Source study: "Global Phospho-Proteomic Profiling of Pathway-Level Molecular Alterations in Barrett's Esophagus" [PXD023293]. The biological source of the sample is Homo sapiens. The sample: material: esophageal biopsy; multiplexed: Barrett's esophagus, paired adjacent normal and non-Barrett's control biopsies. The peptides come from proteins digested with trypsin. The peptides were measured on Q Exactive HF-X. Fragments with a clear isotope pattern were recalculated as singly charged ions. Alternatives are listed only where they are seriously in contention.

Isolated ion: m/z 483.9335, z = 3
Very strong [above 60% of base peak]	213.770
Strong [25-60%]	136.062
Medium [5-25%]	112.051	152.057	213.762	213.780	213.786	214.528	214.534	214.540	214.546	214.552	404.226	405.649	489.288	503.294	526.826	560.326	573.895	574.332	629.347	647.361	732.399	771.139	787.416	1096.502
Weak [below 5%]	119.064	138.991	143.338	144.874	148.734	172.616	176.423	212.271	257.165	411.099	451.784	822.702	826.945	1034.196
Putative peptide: (+229.16)-ASTASASAAVSAAR
Chance of being right: 99%
Competing matches: -
Modified residues: a TMT 6/10/11-plex tag on the N-terminus | Monoisotopic mass: 1448.7786 Da | Error: +0.0 ppm | Matched intensity: 20% | Bond coverage: 7 of 13 | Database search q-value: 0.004 | Protein: Serine/threonine-protein kinase MARK2 (MARK2, Q7KZI7)
Peak assignments:
- 404.23: y_4
- 503.29: y_5
- 574.33: y_6
- 732.40: y_8
- 489.29: b_3
- 560.33: b_4
- 647.36: b_5
- 629.35: b_5-H2O
- 787.42: b_7-H2O